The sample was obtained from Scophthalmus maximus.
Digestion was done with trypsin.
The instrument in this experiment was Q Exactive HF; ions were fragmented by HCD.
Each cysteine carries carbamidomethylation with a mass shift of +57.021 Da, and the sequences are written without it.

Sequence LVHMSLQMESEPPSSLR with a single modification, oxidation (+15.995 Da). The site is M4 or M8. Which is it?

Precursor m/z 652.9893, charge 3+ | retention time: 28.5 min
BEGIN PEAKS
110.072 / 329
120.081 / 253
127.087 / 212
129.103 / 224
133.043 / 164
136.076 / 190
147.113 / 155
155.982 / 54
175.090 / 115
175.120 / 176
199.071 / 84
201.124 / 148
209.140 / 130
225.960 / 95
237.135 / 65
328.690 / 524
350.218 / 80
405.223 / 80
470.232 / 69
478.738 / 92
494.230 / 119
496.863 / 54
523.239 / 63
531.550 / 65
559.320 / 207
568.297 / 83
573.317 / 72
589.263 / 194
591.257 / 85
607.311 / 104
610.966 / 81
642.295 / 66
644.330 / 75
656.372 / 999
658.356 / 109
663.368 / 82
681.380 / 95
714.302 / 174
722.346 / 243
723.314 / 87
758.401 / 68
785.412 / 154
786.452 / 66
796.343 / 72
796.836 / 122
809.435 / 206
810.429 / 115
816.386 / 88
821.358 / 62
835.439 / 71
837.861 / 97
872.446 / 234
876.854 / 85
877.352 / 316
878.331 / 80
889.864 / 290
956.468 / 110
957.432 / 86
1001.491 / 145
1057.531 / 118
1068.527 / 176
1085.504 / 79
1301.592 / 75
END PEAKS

Site: M8. Peptide: LVHMSLQM(ox)ESEPPSSLR. The evidence from b5 at 568.297, b6 at 681.380 and b7 at 809.435 fits M8 and not M4.

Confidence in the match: firm, 99%
Peak labels:
- y6, 656.372
- y6++, 328.690
- immonium H, 110.072
- y8, 872.446
- y5, 559.320
- b7, 809.435
- y1, 175.120
- y7, 785.412
- internal-SL, 201.124
- y9, 1001.491
- internal-VH-CO, 209.140
- b8, 956.468
- b6, 681.380
- b8++, 478.738
- b5, 568.297
- b6-H2O, 663.368
- b3, 350.218
- b7++, 405.223
- b9, 1085.504
- b11, 1301.592
- b8-NH3++, 470.232
- b11-H2O++, 642.295
- internal-VH, 237.135